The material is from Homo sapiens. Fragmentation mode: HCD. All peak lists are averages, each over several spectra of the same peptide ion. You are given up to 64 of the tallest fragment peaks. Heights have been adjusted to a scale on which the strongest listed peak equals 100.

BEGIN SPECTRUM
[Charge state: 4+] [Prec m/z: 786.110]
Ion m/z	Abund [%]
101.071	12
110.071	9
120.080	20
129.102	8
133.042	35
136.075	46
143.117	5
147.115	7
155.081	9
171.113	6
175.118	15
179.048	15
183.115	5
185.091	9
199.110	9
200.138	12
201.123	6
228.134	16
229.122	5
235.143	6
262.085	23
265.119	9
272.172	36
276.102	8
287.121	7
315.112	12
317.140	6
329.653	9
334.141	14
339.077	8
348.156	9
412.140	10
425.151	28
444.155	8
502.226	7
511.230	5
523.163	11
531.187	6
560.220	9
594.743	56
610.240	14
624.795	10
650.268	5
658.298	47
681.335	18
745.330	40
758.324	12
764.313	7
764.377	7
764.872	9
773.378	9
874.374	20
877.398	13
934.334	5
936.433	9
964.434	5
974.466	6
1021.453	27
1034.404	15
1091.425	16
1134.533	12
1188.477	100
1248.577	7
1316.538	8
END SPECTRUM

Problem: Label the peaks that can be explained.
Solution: 175.118 [y1 +R], 272.172 [y2 +P], 658.298 [y5 +PC[Carbamidomethyl]E], 329.653 [y5++], 745.330 [y6 +S], 874.374 [y7 +E], 1034.404 [y8 +C[Carbamidomethyl]], 1091.425 [y9 +G], 1188.477 [y10 +P], 594.743 [y10++], 1316.538 [y11 +Q], 412.140 [b3 +NC[Carbamidomethyl]H], 610.240 [b5 +PT], 764.313 [b7 +PG], 877.398 [b8 +L], 964.434 [b9 +S], 1021.453 [b10 +G], 511.230 [b10++], 1134.533 [b11 +I], 1248.577 [b12 +N], 624.795 [b12++], 681.335 [b13++ +L], 502.226 [b10-H2O++], 773.378 [b15-H2O++], 936.433 [a9], 143.117 [internal GL-CO], 155.081 [internal PG], 171.113 [internal GL], 183.115 [internal LS-H2O], 185.091 [internal SP], 199.110 [internal PT], 200.138 [internal IN-CO], 201.123 [internal LS], 228.134 [internal IN], 265.119 [internal TY], 315.112 [internal PGC[Carbamidomethyl]], 444.155 [internal PGC[Carbamidomethyl]E], 531.187 [internal PGC[Carbamidomethyl]ES], 101.071 [imm(Q)], 110.071 [imm(H)], 133.042 [imm(C(cam))], 136.075 [imm(Y)]

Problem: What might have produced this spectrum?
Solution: NC[Carbamidomethyl]HPTPGLSGINLTTYVQPGC[Carbamidomethyl]ESPC[Carbamidomethyl]EPR
Match confidence: 0.99

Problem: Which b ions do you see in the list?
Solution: b3, b5, b7, b8, b9, b10, b11, b12 and b13.

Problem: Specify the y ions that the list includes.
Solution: y1, y2, y5, y6, y7, y8, y9, y10 and y11.

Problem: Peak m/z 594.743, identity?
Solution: Assignment for m/z 594.743: y10++, i.e. the last 10 residues (PGCESPCEPR), charge 2+.